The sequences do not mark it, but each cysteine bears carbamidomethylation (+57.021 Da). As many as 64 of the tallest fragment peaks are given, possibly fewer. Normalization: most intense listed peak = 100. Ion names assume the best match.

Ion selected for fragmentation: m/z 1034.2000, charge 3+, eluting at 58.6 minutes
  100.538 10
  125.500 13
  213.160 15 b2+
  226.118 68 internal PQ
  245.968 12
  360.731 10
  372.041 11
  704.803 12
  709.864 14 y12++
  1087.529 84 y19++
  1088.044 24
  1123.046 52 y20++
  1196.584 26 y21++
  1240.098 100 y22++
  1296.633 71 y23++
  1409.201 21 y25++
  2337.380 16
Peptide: VLAPQISFAPEIASEEERKGMVAAWSQR - 90%
Modified residues: none; Matched intensity: 81%; Bonds covered: 8 of 27; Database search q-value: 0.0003; Protein match: Ribosyldihydronicotinamide dehydrogenase [quinone] (NQO2, P16083); Neutral mass: 3099.578 Da

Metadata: Species: Homo sapiens. The sample: run type: fraction series; material: kidney cortex biopsy, pooled; fraction: gel slice 19. Proteolytic enzyme: trypsin. Instrument | Q Exactive HF.